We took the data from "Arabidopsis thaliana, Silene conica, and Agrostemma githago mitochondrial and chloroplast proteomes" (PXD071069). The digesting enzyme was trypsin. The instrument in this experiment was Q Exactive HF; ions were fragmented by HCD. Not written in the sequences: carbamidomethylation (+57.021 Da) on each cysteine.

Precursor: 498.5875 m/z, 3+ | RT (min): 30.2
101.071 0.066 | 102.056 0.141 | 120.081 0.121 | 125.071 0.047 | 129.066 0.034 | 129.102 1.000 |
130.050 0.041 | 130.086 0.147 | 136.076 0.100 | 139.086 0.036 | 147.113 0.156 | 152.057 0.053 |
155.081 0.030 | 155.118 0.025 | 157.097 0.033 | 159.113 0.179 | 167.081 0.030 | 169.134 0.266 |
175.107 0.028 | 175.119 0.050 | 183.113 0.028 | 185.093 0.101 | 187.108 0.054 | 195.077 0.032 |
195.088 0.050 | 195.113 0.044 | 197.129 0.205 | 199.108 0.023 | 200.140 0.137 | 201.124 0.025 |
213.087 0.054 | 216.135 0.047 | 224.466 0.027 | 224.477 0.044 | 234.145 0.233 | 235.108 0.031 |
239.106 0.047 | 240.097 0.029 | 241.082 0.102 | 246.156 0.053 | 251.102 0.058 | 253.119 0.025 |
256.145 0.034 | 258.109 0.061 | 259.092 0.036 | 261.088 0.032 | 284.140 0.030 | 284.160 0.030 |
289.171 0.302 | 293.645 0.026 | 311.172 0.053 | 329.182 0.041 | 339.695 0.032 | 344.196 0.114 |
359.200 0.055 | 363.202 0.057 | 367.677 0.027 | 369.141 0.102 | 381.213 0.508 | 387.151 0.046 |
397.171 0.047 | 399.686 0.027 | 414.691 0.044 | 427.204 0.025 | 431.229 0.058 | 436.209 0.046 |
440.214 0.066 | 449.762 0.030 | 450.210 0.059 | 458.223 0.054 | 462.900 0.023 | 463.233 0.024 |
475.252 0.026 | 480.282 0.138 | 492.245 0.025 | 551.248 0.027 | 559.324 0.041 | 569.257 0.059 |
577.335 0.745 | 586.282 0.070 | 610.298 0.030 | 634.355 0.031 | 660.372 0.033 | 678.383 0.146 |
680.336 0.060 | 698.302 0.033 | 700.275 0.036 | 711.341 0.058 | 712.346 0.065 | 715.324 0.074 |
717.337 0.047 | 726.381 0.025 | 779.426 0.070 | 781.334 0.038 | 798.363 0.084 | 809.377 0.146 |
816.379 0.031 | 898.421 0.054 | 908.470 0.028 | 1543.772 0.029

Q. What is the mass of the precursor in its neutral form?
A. From (m/z − 1.00728) × 3 we get 1492.741 Da.

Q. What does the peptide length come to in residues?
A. 13 residues long.

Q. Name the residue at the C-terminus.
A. K = lysine.

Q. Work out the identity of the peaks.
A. 147.113 (y1 +K) | 234.145 (y2 +S) | 381.213 (y3 +F) | 480.282 (y4 +V) | 577.335 (y5 +P) | 289.171 (y5++) | 678.383 (y6 +T) | 339.695 (y6++) | 779.426 (y7 +T) | 908.470 (y8 +E) | 200.140 (b2 +AK) | 329.182 (b3 +E) | 458.223 (b4 +E) | 586.282 (b5 +Q) | 293.645 (b5++) | 715.324 (b6 +E) | 816.379 (b7 +T) | 129.102 (y1-H2O) | 130.086 (y1-NH3) | 216.135 (y2-H2O) | 363.202 (y3-H2O) | 559.324 (y5-H2O) | 660.372 (y6-H2O) | 183.113 (b2-NH3) | 311.172 (b3-H2O) | 440.214 (b4-H2O) | 569.257 (b5-NH3) | 698.302 (b6-NH3) | 798.363 (b7-H2O) | 399.686 (b7-H2O++) | 450.210 (b8-H2O++) | 169.134 (int PV-CO) | 197.129 (int PV) | 199.108 (int TP) | 235.108 (int FS) | 240.097 (int EQ-H2O) | 241.082 (int EE-H2O) | 258.109 (int EQ) | 259.092 (int EE) | 344.196 (int PVF) | 369.141 (int EEQ-H2O) | 387.151 (int EEQ) | 431.229 (int PVFS) | 101.071 (imm. Q) | 102.056 (imm. E) | 120.081 (imm. F)

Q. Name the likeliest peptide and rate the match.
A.
1. AKEEQETTPVFSK (confidence 99%)

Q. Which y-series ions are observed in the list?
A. y1, y2, y3, y4, y5, y6, y7 and y8.

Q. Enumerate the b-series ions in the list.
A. b2, b3, b4, b5, b6 and b7.

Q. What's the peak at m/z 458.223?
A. The peak at m/z 458.223 belongs to b4, i.e. the first 4 residues (AKEE), charge 1+.

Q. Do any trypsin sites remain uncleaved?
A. Yes; the enzyme missed 1, after K2.